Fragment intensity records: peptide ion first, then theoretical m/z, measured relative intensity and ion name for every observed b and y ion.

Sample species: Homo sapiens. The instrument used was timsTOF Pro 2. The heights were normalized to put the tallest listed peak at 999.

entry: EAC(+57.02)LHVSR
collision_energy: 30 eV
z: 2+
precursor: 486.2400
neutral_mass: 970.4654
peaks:
361.219[173] (y3)
498.278[867] (y4)
611.362[999] (y5)
771.393[315] (y6)
842.430[366] (y7)

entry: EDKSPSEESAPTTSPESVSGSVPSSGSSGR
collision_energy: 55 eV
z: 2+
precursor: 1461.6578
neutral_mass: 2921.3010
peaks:
319.172[745] (y3)
460.204[999] (b4)
734.343[584] (y8)
920.443[577] (y10)
1060.443[300] (b10)
1064.497[707] (y12)
1163.565[838] (y13)
1446.623[269] (b14)
1476.693[269] (y16)

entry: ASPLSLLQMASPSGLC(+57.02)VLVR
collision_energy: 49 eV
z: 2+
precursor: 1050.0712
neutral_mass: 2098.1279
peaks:
456.245[999] (b5)
569.329[591] (b6)
646.370[890] (y5)
682.413[557] (b7)
810.472[367] (b8)
941.512[150] (b9)
1000.561[693] (y9)
1012.550[326] (b10)
1087.593[557] (y10)
1099.582[299] (b11)
1158.630[380] (y11)
1196.634[455] (b12)
1289.670[530] (y12)
1417.729[387] (y13)

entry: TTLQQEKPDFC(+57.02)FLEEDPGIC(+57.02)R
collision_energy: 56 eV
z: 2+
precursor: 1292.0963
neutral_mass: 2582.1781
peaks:
572.304[590] (b5)
602.308[999] (y5)
701.346[638] (b6)
846.377[736] (y7)
975.420[430] (y8)
1041.521[611] (b9)
1395.603[555] (y11)

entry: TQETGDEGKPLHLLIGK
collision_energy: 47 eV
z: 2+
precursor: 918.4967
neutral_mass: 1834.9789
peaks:
359.156[999] (b3)
430.302[818] (y4)
517.225[818] (b5)
890.582[827] (y8)
1376.790[301] (y13)
1406.691[353] (b13)
1606.880[155] (y15)

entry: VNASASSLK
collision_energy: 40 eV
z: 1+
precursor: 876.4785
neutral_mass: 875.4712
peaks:
434.261[999] (y4)
443.225[510] (b5)
592.330[552] (y6)
617.289[135] (b7)
663.367[442] (y7)
730.373[479] (b8)
777.410[702] (y8)

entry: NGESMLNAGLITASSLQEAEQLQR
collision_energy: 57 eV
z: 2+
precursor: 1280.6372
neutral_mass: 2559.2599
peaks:
416.262[679] (y3)
873.442[669] (y7)
874.372[679] (b9)
987.456[999] (b10)
1100.541[589] (b11)
1288.649[490] (y11)

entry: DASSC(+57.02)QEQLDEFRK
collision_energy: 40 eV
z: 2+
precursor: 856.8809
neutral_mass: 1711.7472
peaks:
579.325[477] (y4)
649.225[910] (b6)
694.352[999] (y5)
778.267[278] (b7)
807.436[999] (y6)

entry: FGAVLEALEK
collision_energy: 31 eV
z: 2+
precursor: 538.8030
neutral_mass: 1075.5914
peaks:
276.134[570] (b3)
389.239[417] (y3)
460.277[999] (y4)
589.319[317] (y5)
702.403[670] (y6)
801.451[405] (b8)
801.472[746] (y7)
872.509[735] (y8)
929.530[59] (y9)
930.493[664] (b9)

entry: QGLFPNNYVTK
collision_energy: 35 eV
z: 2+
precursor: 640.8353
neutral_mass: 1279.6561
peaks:
299.171[386] (b3)
510.292[210] (y4)
624.335[340] (y5)
738.378[663] (y6)
835.431[999] (y7)
982.499[449] (y8)
1033.510[340] (b9)
1095.583[357] (y9)
1152.605[130] (y10)

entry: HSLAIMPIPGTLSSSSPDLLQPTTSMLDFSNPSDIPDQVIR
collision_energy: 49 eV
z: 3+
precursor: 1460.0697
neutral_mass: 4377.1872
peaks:
522.303[999] (b5)
653.344[525] (b6)
727.410[323] (y6)
840.494[338] (y7)
863.481[453] (b8)
1117.044[604] (y20++)
1139.605[388] (y10)
1231.687[683] (b12)
1253.648[589] (y11)
1602.776[460] (y14)

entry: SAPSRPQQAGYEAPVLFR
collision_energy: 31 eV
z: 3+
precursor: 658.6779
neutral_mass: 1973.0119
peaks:
316.200[741] (y5++)
435.271[386] (y3)
490.749[793] (b10++)
499.262[556] (b5)
534.340[551] (y4)
572.281[844] (b11++)
631.393[669] (y5)
672.321[679] (b13++)
702.430[422] (y6)
724.374[391] (b7)
831.472[427] (y7)
852.432[500] (b8)
908.479[999] (y16++)
923.469[530] (b9)
1051.557[494] (y9)
1122.594[340] (y10)

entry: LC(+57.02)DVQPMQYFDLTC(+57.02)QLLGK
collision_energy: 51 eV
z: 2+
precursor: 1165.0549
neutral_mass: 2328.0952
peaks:
389.149[769] (b3)
430.302[999] (y4)
488.217[560] (b4)
558.361[697] (y5)
616.276[374] (b5)
819.439[841] (y7)
932.523[532] (y8)

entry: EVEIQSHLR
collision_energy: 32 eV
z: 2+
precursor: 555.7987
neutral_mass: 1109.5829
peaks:
229.118[237] (b2)
288.203[291] (y2)
358.161[215] (b3)
425.262[332] (y3)
471.245[188] (b4)
512.294[99] (y4)
640.353[568] (y5)
686.336[218] (b6)
753.437[809] (y6)
882.479[999] (y7)
981.548[188] (y8)